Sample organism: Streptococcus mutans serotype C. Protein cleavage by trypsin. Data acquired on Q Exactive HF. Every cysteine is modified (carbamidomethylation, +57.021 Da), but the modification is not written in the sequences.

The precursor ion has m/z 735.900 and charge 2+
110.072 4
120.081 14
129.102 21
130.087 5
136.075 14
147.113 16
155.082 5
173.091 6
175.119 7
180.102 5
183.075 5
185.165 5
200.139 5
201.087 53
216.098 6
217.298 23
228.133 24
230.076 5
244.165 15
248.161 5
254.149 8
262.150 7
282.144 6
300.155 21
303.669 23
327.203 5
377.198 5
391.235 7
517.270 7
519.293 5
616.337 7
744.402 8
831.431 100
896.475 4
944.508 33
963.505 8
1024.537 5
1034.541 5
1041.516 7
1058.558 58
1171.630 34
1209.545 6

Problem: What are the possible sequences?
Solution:
1. EAVLNISQVEVNR: 99%

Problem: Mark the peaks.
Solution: 175.119 y1 +R | 517.270 y4 +EVN | 616.337 y5 +V | 744.402 y6 +Q | 831.431 y7 +S | 944.508 y8 +I | 1058.558 y9 +N | 1171.630 y10 +L | 201.087 b2 +EA | 300.155 b3 +V | 1041.516 y9-NH3 | 183.075 b2-H2O | 282.144 b3-H2O | 173.091 a2 | 200.139 int LN-CO | 216.098 int SQ | 228.133 int LN | 327.203 int VLN